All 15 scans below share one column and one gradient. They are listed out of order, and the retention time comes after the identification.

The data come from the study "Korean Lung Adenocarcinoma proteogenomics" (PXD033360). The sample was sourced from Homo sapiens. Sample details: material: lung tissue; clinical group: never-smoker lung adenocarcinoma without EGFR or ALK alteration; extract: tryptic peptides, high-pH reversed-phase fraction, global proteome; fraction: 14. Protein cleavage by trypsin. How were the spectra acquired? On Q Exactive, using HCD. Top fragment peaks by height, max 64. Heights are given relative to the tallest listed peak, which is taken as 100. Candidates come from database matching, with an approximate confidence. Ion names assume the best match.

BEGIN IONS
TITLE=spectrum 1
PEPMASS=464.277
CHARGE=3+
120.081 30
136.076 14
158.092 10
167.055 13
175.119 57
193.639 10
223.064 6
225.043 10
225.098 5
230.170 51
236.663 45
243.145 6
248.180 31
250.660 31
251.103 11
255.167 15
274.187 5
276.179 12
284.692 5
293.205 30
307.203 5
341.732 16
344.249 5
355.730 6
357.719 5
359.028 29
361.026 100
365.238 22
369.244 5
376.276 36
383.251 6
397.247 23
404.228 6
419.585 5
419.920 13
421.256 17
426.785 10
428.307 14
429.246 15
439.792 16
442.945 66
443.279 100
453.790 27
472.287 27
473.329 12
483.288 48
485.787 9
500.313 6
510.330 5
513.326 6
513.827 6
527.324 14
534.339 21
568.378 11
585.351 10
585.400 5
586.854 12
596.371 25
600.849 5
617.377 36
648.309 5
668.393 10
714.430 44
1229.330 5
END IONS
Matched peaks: {"precursor-CH4SO^3+ M+1": 443.279, "precursor-CH4SO^3+": 442.945, "y1": 175.119, "tag ion": 230.170, "b2-NH3": 483.288, "y6-CH4SO": 714.430, "y5-CH4SO": 617.377, "b2^2+": 250.660, "imm(F)": 120.081, "b3-NH3": 596.371, "y4": 534.339, "y3": 421.256, "b5^2+": 429.246, "y1-NH3": 158.092, "b1^2+": 193.639, "b6^2+": 485.787, "b2": 500.313, "y3-NH3": 404.228, "b4^2+": 355.730, "b3^2+": 307.203, "a3": 585.400, "y2": 274.187}
ID: [TMT6plex]-RNIPM[Oxidation]LFVR 99%
Retention time: 127.5 min

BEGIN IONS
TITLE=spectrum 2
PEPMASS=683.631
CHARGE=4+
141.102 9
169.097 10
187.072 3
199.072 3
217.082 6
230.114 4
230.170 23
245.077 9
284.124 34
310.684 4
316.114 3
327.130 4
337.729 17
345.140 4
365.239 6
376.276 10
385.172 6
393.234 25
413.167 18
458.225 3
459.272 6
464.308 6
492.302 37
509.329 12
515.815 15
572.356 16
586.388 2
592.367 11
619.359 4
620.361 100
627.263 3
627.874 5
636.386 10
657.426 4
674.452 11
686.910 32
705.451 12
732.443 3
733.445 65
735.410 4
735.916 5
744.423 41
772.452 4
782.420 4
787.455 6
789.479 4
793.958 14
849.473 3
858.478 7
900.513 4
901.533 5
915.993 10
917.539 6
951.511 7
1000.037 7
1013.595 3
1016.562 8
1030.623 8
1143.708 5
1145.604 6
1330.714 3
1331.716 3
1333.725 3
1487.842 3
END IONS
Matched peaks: {"b3": 620.361, "b4": 733.445, "y11^2+": 744.423, "b2": 492.302, "int(PAD)": 284.124, "y10^2+": 686.910, "b1": 393.234, "tag ion": 230.170, "int(PADE)": 413.167, "y4^2+": 337.729, "y8^2+": 572.356, "y7^2+": 515.815, "y12^2+": 793.958, "a4": 705.451, "y4": 674.452, "a3": 592.367, "y1": 376.276, "y9^2+": 636.386, "y14^2+": 915.993, "int(PA)": 169.097, "int(DE)": 245.077, "int(PA-CO)": 141.102, "b7": 1016.562, "y7": 1030.623, "y13^2+": 858.478, "y16^2+": 1000.037, "y15^2+": 951.511, "a1": 365.239, "y6": 917.539, "int(DT)": 217.082, "a2": 464.308, "y6^2+": 459.272, "b8": 1145.604, "y8": 1143.708, "b6": 901.533, "y11-NH3^2+": 735.916, "y9-NH3^2+": 627.874, "y6-NH3": 900.513, "int(TQ)": 230.114, "y5-NH3": 772.452, "y5": 789.479, "y4-NH3": 657.426, "int(DTQ-H2O)": 327.130, "int(DTQ)": 345.140, "int(PADEVD)": 627.263, "int(DT-H2O)": 199.072, "int(DTQL)": 458.225, "y7-NH3": 1013.595, "y11": 1487.842, "y13-H2O^2+": 849.473, "int(ADE)": 316.114, "int(AD)": 187.072, "y3-NH3": 586.388}
ID: [TMT6plex]-YVQLPADEVDTQLLQDAARK[TMT6plex] 99%
Retention time: 161.2 min

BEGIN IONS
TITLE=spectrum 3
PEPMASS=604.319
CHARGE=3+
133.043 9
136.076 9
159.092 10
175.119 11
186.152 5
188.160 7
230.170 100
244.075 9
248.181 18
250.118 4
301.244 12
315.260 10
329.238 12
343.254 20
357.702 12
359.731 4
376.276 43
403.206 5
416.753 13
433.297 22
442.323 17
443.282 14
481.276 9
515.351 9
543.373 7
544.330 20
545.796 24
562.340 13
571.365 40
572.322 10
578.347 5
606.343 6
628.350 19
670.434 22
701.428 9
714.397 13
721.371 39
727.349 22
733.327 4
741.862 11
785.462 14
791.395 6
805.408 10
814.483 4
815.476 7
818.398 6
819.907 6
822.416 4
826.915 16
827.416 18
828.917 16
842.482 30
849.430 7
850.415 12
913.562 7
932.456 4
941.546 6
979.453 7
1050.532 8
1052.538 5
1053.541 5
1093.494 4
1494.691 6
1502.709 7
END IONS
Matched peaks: {"tag ion": 230.170, "y1": 376.276, "b4": 721.371, "y6^2+": 545.796, "b2": 443.282, "y4^2+": 416.753, "a1": 301.244, "b5": 850.415, "b1": 329.238, "y9^2+": 741.862, "imm(W)": 159.092, "y2-NH3": 515.351, "y5^2+": 481.276, "imm(Y)": 136.076, "y3-NH3": 701.428, "b6": 979.453, "y4-NH3": 815.476, "b3": 606.343, "a3": 578.347, "y4-H2O": 814.483, "a5": 822.416, "b7": 1093.494, "y3^2+": 359.731}
ID: [TMT6plex]-VNYDEENWRK[TMT6plex] 99%
Retention time: 117.3 min

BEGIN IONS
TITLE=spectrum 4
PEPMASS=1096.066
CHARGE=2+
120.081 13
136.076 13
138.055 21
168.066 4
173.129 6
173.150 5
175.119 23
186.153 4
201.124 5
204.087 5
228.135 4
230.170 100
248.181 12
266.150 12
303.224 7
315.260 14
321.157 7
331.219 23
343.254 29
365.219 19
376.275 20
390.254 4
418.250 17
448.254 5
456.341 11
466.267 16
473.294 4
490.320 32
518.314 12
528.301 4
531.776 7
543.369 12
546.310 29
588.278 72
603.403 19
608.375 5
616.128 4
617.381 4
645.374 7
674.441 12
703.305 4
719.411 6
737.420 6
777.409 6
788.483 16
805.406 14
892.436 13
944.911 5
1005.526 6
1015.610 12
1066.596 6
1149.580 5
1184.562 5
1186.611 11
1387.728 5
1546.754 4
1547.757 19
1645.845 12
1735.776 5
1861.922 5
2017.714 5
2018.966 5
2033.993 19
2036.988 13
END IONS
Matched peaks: {"tag ion": 230.170, "y4": 588.278, "b3": 546.310, "y1": 175.119, "b1": 331.219, "b2": 418.250, "b5": 805.406, "imm(Y)": 136.076, "b6": 892.436, "a3": 518.314, "y10": 1186.611, "y2-NH3": 321.157, "a1": 303.224, "b4": 645.374, "a5": 777.409, "b7": 1005.526, "b9": 1149.580, "y13": 1546.754, "y5": 703.305, "a4": 617.381, "a2": 390.254, "b3-H2O": 528.301}
ID: [TMT6plex]-TSQVC[Carbamidomethyl]SLGSLLLDSYYR 99%
Retention time: 172.9 min

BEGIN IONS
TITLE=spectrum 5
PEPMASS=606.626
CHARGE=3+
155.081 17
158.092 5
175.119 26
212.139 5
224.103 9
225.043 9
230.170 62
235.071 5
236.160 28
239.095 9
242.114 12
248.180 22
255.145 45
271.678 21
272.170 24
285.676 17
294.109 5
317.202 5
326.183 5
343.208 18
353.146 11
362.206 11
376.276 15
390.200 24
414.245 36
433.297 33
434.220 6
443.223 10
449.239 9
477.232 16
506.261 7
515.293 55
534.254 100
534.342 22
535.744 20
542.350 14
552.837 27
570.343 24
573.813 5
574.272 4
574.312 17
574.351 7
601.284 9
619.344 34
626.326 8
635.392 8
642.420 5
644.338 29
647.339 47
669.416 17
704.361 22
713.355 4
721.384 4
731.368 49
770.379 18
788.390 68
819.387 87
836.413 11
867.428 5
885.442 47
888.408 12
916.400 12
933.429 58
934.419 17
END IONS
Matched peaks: {"b3": 534.254, "b6": 819.387, "y8": 788.390, "tag ion": 230.170, "b7": 933.429, "y5": 515.293, "y7": 731.368, "y9": 885.442, "b4": 647.339, "y2-NH3": 255.145, "y4": 414.245, "a4": 619.344, "y6": 644.338, "y1": 175.119, "b1": 390.200, "y2": 272.170, "b5": 704.361, "y3": 343.208, "y8-H2O": 770.379, "int(PG)": 155.081, "b2": 477.232, "b7-NH3": 916.400, "int(PGS)": 242.114, "a1": 362.206, "y9^2+": 443.223, "int(PGS-H2O)": 224.103, "a2": 449.239, "y6-H2O": 626.326, "a3": 506.261, "y9-H2O^2+": 434.220, "y1-NH3": 158.092, "y9-H2O": 867.428, "y3-NH3": 326.183, "y7-H2O": 713.355}
ID: [TMT6plex]-C[Carbamidomethyl]SGIGDNPGSETAAPR 99%
Retention time: 98.3 min

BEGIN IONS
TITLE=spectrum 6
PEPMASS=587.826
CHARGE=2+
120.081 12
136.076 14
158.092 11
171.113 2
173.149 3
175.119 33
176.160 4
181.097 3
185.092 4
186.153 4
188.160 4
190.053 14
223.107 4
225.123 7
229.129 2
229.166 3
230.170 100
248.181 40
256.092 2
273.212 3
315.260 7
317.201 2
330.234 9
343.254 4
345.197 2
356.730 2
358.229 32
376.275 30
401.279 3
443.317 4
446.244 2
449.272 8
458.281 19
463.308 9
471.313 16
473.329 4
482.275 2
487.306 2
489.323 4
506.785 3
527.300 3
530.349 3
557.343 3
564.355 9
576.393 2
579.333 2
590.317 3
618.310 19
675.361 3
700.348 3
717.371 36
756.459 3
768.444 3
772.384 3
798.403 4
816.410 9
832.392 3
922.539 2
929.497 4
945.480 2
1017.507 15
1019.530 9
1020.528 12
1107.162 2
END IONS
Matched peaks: {"tag ion": 230.170, "y6": 717.371, "y1": 175.119, "b2": 458.281, "b3": 618.310, "y1-NH3": 158.092, "b5": 816.410, "a1": 315.260, "b1": 343.254, "b5-H2O": 798.403, "b6": 929.497, "y5": 557.343, "a3": 590.317, "y6-NH3": 700.348, "y7": 832.392, "y2-NH3": 229.129}
ID: [TMT6plex]-IDC[Carbamidomethyl]PTLAR 98%
Retention time: 117.2 min

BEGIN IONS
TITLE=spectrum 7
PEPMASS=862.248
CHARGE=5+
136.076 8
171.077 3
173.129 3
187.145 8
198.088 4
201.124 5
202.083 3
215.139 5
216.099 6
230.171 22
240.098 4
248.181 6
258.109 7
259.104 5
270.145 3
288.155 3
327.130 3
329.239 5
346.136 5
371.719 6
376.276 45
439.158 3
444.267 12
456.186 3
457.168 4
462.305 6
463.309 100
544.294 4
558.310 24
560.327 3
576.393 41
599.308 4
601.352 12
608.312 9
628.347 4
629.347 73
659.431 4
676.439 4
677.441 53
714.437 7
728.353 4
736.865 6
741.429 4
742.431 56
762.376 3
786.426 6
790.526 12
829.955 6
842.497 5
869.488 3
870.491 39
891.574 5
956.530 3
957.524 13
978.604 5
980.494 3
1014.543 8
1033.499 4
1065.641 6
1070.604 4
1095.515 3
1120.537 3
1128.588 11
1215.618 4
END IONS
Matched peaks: {"y2": 463.309, "b4": 629.347, "b5": 742.431, "y4": 677.441, "y1": 376.276, "y3": 576.393, "b6": 870.491, "b3": 558.310, "tag ion": 230.171, "b7": 957.524, "a4": 601.352, "y5": 790.526, "b2": 444.267, "b9": 1128.588, "b8": 1014.543, "int(TL-CO)": 187.145, "imm(Y)": 136.076, "a5": 714.437, "int(QE)": 258.109, "int(QS)": 216.099, "y8": 1065.641, "y6": 891.574, "int(VT)": 201.124, "int(SGN)": 259.104, "y7": 978.604, "b1": 329.239, "int(TL)": 215.139, "int(SGNS)": 346.136, "a6": 842.497, "y4-H2O": 659.431, "b10": 1215.618, "int(QS-H2O)": 198.088, "int(QE-H2O)": 240.098, "int(VT-CO)": 173.129, "int(DSK[TMT6plex])": 560.327, "int(SVT)": 288.155, "int(NS)": 202.083, "int(SVT-H2O)": 270.145}
ID: [TMT6plex]-VDNALQSGNSQESVTEQDSK[TMT6plex]DSTYSLSSTLTLSK[TMT6plex] 99%
Retention time: 155.1 min

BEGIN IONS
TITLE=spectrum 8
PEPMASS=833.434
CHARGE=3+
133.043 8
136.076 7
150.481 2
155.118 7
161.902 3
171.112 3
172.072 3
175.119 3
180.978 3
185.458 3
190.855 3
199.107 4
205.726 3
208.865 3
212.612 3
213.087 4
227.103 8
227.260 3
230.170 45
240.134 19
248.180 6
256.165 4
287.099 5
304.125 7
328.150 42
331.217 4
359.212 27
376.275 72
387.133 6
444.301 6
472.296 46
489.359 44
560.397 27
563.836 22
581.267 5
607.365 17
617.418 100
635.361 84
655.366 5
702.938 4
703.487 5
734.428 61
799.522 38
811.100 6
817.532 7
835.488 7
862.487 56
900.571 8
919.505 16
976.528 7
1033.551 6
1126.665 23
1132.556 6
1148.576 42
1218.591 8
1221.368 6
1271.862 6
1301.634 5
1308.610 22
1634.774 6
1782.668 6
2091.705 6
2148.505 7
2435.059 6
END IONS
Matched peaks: {"y4": 617.418, "b3": 635.361, "y1": 376.275, "b4": 734.428, "b5": 862.487, "b2": 472.296, "tag ion": 230.170, "y2": 489.359, "b9": 1148.576, "y6-H2O": 799.522, "b1": 359.212, "y3": 560.397, "y9-CH4SO": 1126.665, "b10": 1308.610, "a3": 607.365, "b6": 919.505, "int(PE)": 227.103, "imm(C(cam))": 133.043, "y7-CH4SO": 900.571, "y6": 817.532, "b7": 976.528, "imm(Y)": 136.076, "b8": 1033.551, "int(C[Carbamidomethyl]PE)": 387.133, "a2": 444.301, "int(GGGD)": 287.099, "a1": 331.217, "int(PE-CO)": 199.107, "int(GGG)": 172.072, "int(IG)": 171.112}
ID: [TMT6plex]-ELYVQGGGDC[Carbamidomethyl]PEM[Oxidation]SIGAIK[TMT6plex] 90%
Retention time: 136.4 min

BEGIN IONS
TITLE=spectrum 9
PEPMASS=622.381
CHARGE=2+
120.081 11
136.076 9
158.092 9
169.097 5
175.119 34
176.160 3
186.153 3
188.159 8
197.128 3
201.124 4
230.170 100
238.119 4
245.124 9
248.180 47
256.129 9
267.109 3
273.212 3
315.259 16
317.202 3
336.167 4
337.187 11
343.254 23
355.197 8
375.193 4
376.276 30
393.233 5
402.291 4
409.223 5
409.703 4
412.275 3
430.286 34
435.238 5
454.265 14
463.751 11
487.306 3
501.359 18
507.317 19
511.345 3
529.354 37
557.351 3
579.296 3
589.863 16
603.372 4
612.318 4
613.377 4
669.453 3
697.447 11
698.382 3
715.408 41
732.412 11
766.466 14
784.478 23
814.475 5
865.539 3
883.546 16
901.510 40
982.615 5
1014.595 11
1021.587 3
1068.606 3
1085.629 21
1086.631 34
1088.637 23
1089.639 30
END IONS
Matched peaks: {"tag ion": 230.170, "y7": 715.408, "y9": 901.510, "b3": 529.354, "y1": 175.119, "b2": 430.286, "b1": 343.254, "b6": 784.478, "a3": 501.359, "a1": 315.259, "b7": 883.546, "b6-H2O": 766.466, "int(PASVV)": 454.265, "b5": 697.447, "int(PAS)": 256.129, "y2-NH3": 245.124, "y1-NH3": 158.092, "int(SVPA)": 355.197, "y8": 814.475, "int(PA)": 169.097, "b8": 982.615, "int(PAS-H2O)": 238.119, "precursor-H2O^2+": 613.377, "a2": 402.291, "y7-NH3": 698.382, "a5": 669.453, "b3-H2O": 511.345, "b2-H2O": 412.275, "int(VP)": 197.128, "b7-H2O": 865.539}
ID: [TMT6plex]-LSVPASVVSR 99%
Retention time: 134.7 min

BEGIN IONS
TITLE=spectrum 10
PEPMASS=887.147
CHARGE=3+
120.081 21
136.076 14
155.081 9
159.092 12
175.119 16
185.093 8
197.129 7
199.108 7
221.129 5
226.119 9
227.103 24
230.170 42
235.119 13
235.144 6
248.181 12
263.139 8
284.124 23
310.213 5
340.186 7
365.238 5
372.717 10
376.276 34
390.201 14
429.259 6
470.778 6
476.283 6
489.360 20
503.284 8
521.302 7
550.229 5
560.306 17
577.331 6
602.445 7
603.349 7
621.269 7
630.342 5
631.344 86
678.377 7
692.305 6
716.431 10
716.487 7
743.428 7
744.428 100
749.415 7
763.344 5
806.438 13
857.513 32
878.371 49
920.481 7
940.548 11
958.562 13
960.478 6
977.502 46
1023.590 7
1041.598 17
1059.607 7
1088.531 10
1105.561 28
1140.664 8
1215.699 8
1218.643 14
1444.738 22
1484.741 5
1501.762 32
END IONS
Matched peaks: {"b5": 744.428, "b4": 631.344, "y10": 977.502, "tag ion": 230.170, "b6": 857.513, "y15": 1501.762, "y11": 1105.561, "int(PE)": 227.103, "int(GPE)": 284.124, "y14": 1444.738, "b3": 560.306, "b8-H2O": 1041.598, "y1": 175.119, "y12": 1218.643, "b1": 390.201, "b7": 958.562, "y8": 806.438, "b7-H2O": 940.548, "y11-NH3": 1088.531, "a5": 716.431, "int(GP)": 155.081, "b10": 1215.699, "b9-H2O": 1140.664, "b2": 503.284, "y6": 678.377, "b8": 1059.607, "y9": 920.481, "a4": 603.349, "int(PEL)": 340.186, "y7": 749.415, "int(PE-CO)": 199.108, "y4": 476.283, "y5": 577.331, "y10-NH3": 960.478, "y15-NH3": 1484.741}
ID: [TMT6plex]-C[Carbamidomethyl]LGAIITTVGPELQGNGATTSTIR 99%
Retention time: 165.7 min

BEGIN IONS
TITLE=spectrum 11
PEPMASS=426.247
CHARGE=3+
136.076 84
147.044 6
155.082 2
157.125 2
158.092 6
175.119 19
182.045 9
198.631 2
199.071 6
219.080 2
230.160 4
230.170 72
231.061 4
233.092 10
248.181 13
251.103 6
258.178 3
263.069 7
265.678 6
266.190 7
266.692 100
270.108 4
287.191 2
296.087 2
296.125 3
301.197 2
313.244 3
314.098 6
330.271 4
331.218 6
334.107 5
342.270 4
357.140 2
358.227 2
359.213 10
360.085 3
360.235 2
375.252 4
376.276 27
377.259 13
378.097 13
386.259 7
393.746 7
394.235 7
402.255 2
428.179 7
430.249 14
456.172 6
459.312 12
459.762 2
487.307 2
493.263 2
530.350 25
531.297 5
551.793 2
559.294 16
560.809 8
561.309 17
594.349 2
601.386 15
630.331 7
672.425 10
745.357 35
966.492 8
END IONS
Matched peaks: {"y2^2+": 266.692, "tag ion": 230.170, "b5": 745.357, "y1": 175.119, "b3": 559.294, "b2": 430.249, "b1": 359.213, "b4": 630.331, "a1": 331.218, "y1-NH3": 158.092, "a3": 531.297, "y2-NH3^2+": 258.178, "a2": 402.255, "y6^2+": 459.762}
ID: [TMT6plex]-EAEADK[TMT6plex]R 98%
Retention time: 70.0 min

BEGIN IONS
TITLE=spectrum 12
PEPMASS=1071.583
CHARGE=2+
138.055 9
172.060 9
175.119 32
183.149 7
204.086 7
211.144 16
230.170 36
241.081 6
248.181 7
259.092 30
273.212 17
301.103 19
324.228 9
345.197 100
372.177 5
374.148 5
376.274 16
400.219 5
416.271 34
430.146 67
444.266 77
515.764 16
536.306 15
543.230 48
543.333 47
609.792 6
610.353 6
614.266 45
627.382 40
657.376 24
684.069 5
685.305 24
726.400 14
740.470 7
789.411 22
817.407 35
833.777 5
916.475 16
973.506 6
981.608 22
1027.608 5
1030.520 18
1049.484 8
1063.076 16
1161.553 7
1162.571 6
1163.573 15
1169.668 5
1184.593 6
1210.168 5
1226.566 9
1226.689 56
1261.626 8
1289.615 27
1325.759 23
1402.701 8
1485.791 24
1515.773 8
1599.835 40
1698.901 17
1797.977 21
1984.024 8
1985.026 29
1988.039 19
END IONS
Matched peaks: {"b1": 345.197, "b2": 444.266, "y12": 1226.689, "b3": 543.333, "y5": 627.382, "y15": 1599.835, "tag ion": 230.170, "b5": 817.407, "a2": 416.271, "y1": 175.119, "b11": 1289.615, "b4": 657.376, "y14": 1485.791, "y13": 1325.759, "y9": 981.608, "a5": 789.411, "y17": 1797.977, "b8": 1030.520, "y16": 1698.901, "precursor-NH3^2+": 1063.076, "int(LP)": 211.144, "b6": 916.475, "int(LLP)": 324.228, "a11": 1261.626, "b13": 1515.773, "b12": 1402.701, "int(LP-CO)": 183.149, "b9": 1161.553, "y6": 740.470, "y5-NH3": 610.353, "b7": 973.506, "y11": 1169.668, "int(VNC[Carbamidomethyl])": 374.148, "y3-NH3": 400.219}
ID: [TMT6plex]-DVVNC[Carbamidomethyl]VGGMGALLPLLER 99%
Retention time: 177.8 min

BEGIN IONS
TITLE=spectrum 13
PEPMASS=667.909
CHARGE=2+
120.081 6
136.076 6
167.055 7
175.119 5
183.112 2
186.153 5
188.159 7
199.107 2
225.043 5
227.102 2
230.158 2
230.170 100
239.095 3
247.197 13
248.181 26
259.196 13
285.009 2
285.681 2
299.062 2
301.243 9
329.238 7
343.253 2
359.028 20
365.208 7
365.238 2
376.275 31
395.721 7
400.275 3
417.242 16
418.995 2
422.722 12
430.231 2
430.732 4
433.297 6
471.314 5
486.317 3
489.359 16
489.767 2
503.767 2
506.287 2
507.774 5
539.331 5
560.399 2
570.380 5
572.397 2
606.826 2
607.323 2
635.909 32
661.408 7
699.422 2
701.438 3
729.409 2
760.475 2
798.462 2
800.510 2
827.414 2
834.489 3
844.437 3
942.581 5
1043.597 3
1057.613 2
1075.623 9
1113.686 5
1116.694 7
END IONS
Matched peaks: {"tag ion": 230.170, "precursor-CH4SO^2+": 635.909, "y1": 376.275, "y2": 489.359, "a1": 301.243, "b1": 329.238, "b4": 570.380, "y7-CH4SO": 942.581, "b3": 471.314, "b2": 400.275, "y4-CH4SO": 701.438, "b5": 699.422, "y3-CH4SO": 572.397, "y5-CH4SO": 800.510}
ID: [TMT6plex]-VAAVEM[Oxidation]LK[TMT6plex] 99%
Retention time: 135.0 min

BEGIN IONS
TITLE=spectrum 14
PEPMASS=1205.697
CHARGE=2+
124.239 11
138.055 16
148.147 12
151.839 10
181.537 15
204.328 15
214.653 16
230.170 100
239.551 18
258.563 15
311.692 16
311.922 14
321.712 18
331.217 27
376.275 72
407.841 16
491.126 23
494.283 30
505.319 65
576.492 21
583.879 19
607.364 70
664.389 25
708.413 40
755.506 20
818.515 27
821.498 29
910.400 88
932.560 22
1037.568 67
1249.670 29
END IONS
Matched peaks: {"tag ion": 230.170, "y1": 376.275, "b3": 607.364, "b7": 1037.568, "y2": 505.319, "b4": 708.413, "b2": 494.283, "b5": 821.498, "y5": 818.515, "b1": 331.217, "y6": 932.560}
ID: [TMT6plex]-TYLTITDTQLVNSLLEK[TMT6plex] 99%
Retention time: 178.0 min

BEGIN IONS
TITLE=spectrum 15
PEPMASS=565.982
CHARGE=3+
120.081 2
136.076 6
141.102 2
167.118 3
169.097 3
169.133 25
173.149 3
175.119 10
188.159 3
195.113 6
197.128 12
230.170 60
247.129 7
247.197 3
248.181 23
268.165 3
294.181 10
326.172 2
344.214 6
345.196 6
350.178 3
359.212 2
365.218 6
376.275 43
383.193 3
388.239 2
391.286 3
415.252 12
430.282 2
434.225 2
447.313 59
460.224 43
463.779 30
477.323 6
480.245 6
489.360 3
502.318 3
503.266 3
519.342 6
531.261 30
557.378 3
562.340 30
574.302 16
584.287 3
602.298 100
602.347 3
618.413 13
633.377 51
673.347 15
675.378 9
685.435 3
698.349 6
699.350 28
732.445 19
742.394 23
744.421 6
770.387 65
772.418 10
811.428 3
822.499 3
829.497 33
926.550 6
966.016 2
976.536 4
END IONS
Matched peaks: {"b4": 602.298, "b6": 770.387, "tag ion": 230.170, "y2": 447.313, "y4": 633.377, "y1": 376.275, "b2": 460.224, "y6": 829.497, "y7^2+": 463.779, "b3": 531.261, "y3": 562.340, "b5": 699.350, "int(PV-CO)": 169.133, "a6": 742.394, "y5": 732.445, "a4": 574.302, "int(PV)": 197.128, "y6^2+": 415.252, "int(PPV)": 294.181, "y7": 926.550, "int(PP)": 195.113, "b1": 345.196, "int(APPV)": 365.218, "int(PPVAD)": 480.245, "int(PVA)": 268.165, "a3": 503.266, "int(PVAD)": 383.193, "b4-H2O": 584.287, "int(AP)": 169.097, "int(PP-CO)": 167.118, "int(AP-CO)": 141.102, "y2-NH3": 430.282}
ID: [TMT6plex]-DDAAPAPPVADAK[TMT6plex] 99%
Retention time: 116.7 min